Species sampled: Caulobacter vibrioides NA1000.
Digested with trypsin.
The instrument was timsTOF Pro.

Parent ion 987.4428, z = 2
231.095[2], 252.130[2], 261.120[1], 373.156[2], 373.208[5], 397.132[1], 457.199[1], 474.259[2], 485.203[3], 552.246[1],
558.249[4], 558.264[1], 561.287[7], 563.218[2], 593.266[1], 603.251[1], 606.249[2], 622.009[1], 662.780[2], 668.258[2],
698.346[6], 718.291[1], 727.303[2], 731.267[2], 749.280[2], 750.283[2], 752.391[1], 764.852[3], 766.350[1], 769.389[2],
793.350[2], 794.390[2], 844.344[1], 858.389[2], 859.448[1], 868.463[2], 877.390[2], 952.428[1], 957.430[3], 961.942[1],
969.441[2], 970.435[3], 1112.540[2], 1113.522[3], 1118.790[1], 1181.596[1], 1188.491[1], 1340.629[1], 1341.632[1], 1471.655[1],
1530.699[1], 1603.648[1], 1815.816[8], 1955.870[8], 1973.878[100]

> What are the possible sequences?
{"ASTEGGMDIEDVAHSTPEK": "99%"}

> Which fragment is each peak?
373.208 [y3] | 474.259 [y4] | 561.287 [y5] | 698.346 [y6] | 769.389 [y7] | 868.463 [y8] | 1112.540 [y10] | 1340.629 [y12] | 1471.655 [y13] | 764.852 [y14²⁺] | 793.350 [y15²⁺] | 1815.816 [y17] | 749.280 [b8] | 485.203 [b6-H2O] | 731.267 [b8-H2O] | 844.344 [b9-H2O] | 1973.878 [precursor] | 1341.632 [y12 isotope]

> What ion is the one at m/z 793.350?
For m/z 793.350, the assignment is y15²⁺: the last 15 residues (GGMDIEDVAHSTPEK), charge 2+.